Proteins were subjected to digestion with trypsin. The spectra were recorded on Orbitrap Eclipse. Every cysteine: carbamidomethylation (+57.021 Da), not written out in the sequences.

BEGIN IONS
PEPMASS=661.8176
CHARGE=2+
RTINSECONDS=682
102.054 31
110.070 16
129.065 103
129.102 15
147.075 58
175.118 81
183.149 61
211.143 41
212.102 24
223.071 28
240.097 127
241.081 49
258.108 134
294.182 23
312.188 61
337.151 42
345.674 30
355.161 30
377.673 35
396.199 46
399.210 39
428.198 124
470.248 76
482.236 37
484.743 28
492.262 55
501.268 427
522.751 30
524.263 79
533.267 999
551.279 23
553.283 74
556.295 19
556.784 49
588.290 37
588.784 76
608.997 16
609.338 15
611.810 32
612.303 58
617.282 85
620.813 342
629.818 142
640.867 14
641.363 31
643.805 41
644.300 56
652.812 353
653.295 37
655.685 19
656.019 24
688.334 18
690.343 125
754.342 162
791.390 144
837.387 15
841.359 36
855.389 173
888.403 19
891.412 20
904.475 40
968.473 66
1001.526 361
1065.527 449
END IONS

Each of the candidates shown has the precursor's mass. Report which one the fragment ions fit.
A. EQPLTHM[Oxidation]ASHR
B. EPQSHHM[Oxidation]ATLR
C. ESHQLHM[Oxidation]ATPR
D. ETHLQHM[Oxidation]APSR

EQPLTHM[Oxidation]ASHR, option A.

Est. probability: 0.99
Fragment assignments:
ion	m/z
a1	102.054
Imm-H	110.070
y1	175.118
PL-CO internal	183.149
PL internal	211.143
b2-H2O	240.097
b2-NH3	241.081
b2	258.108
b3-H2O	337.151
y6-CH4SO²⁺	345.674
b3	355.161
y6²⁺	377.673
y7-CH4SO²⁺	396.199
y3	399.210
y7²⁺	428.198
y4	470.248
y8²⁺	484.743
y9-CH4SO²⁺	501.268
y9-H2O²⁺	524.263
y9²⁺	533.267
b5-H2O	551.279
y5-CH4SO	553.283
y10-H2O²⁺	588.290
y10-NH3²⁺	588.784
y5	617.282
precursor-CH4SO²⁺	629.818
precursor-H2O²⁺	652.812
y6-CH4SO	690.343
y6	754.342
y7-CH4SO	791.390
y7	855.389
y8-CH4SO	904.475
y8	968.473
y9-CH4SO	1001.526
y9	1065.527